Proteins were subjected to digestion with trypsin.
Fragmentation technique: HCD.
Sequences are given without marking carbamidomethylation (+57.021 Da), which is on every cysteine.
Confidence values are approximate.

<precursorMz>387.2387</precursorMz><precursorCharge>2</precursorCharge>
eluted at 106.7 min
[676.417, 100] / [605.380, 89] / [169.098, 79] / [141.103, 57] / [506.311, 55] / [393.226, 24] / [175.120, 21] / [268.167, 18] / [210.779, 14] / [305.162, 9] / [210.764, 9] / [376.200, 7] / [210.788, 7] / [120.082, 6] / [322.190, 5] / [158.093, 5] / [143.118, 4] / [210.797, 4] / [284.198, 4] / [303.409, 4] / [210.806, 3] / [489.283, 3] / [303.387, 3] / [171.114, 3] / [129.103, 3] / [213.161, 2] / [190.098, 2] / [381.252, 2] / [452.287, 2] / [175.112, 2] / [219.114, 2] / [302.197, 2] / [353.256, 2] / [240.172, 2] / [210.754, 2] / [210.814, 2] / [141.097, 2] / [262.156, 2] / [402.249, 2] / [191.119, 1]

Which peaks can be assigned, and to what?
120.082 imm. F | 141.103 a2 | 143.118 internal-AV-CO | 158.093 y1-NH3 | 169.098 b2 | 171.114 internal-AV | 175.120 y1 | 191.119 internal-AF-CO | 213.161 internal-VL | 219.114 internal-AF | 240.172 a3 | 268.167 b3 | 284.198 internal-AVL | 305.162 y2-NH3 | 322.190 y2 | 353.256 a4 | 376.200 y3-NH3 | 381.252 b4 | 393.226 y3 | 452.287 b5 | 489.283 y4-NH3 | 506.311 y4 | 605.380 y5 | 676.417 y6

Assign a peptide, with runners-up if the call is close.
PAVLAFR (very strong, 99%)

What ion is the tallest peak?
What appears at m/z 676.417 is y6, namely the last 6 residues (AVLAFR), charge 1+.

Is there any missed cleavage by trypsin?
No missed cleavages.

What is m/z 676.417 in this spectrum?
That's y6 at m/z 676.417, in other words the last 6 residues (AVLAFR), charge 1+.